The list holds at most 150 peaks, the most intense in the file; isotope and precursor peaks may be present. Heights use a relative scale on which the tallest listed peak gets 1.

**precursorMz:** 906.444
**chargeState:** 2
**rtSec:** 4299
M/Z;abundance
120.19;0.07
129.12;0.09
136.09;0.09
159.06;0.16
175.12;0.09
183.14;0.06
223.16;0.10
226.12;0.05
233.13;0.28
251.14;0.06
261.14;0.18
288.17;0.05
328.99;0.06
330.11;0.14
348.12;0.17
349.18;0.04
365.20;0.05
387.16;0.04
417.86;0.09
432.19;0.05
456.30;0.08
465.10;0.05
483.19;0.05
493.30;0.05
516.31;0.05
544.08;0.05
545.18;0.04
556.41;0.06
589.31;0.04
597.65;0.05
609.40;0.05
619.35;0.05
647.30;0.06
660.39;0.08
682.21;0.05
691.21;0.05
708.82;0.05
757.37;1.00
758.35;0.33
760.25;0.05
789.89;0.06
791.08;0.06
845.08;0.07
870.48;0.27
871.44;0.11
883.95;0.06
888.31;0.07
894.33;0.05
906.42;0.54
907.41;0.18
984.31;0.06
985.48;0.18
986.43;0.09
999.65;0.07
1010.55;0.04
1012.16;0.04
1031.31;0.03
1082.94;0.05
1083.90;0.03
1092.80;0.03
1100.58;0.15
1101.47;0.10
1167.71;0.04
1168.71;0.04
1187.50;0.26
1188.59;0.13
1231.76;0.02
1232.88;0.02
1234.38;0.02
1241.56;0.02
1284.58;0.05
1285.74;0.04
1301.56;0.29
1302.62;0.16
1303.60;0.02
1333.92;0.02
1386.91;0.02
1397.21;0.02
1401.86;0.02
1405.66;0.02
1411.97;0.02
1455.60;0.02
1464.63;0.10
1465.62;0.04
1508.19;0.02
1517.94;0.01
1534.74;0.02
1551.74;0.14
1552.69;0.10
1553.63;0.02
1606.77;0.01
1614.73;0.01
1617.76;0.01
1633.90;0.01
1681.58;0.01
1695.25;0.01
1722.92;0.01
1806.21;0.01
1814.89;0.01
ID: LFSYNSDDLPGSEVIR 99%
Modified residues: none; Elemental formula: C80H122N20O28; Matched intensity: 58%; Precursor neutral mass: 1810.873 Da; Residues whose order the peaks leave open: L1-F2, G11-S12
Ion assignments: 136.09 Imm-Y, 175.12 y1, 233.13 a2, 261.14 b2, 288.17 y2, 330.11 b3-H2O, 348.12 b3, 387.16 y3, 483.19 a4, 516.31 y4, 660.39 y6, 757.37 y7, 758.35 y7 M+1, 870.48 y8, 871.44 y8 M+1, 985.48 y9, 986.43 y9 M+1, 1100.58 y10, 1101.47 y10 M+1, 1187.50 y11, 1188.59 y11 M+1, 1284.58 y12-NH3, 1285.74 y12-NH3 M+1, 1301.56 y12, 1302.62 y12 M+1, 1464.63 y13, 1465.62 y13 M+1, 1534.74 y14-NH3, 1551.74 y14, 1552.69 y14 M+1

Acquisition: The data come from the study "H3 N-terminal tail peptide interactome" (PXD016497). This one is from Xenopus laevis. Conditions of this sample: material: egg extract; extract: biotinylated H3.3 N-terminal tail peptide pull-down, streptavidin beads. Cleavage enzyme: trypsin. The mass spectrometer used was Orbitrap Fusion, with HCD as the fragmentation method. MS2 resolution: low (0.5 m/z tolerance).